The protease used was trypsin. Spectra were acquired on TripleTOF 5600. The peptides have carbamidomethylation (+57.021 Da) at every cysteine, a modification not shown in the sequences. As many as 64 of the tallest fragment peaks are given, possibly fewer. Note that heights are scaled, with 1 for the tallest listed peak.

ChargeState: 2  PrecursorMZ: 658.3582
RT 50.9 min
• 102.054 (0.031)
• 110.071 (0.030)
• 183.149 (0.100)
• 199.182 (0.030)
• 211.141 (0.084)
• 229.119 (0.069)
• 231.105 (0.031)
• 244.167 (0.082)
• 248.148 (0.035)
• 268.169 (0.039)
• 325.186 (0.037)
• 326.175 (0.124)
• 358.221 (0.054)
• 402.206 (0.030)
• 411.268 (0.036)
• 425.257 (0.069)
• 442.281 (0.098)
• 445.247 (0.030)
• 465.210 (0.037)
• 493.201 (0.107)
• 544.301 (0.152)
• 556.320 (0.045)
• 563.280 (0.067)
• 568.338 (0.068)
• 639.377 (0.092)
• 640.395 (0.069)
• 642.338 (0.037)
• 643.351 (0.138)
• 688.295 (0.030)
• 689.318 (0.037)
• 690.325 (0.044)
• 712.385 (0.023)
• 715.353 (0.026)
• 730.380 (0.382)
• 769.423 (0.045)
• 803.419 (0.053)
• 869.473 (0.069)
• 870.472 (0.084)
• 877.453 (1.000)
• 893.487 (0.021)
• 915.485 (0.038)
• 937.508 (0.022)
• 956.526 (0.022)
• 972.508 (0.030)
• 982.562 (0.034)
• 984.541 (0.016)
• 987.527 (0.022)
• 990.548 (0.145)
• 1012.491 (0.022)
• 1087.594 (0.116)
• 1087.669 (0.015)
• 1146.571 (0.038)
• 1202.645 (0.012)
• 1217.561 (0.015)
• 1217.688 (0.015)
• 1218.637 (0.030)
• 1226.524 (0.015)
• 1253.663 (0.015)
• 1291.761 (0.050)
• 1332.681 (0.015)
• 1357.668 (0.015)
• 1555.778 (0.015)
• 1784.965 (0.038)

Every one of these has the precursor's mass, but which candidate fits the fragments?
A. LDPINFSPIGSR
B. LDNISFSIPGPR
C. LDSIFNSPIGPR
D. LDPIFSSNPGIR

D.

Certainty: probable
Matched peaks: 229.119 is b2; 326.175 is b3; 425.257 is y4-NH3; 442.281 is y4; 445.247 is internal-PIFS; 544.301 is y10^2; 556.320 is y5; 643.351 is y6; 712.385 is y7-H2O; 730.380 is y7; 877.453 is y8; 972.508 is y9-H2O; 990.548 is y9; 1087.594 is y10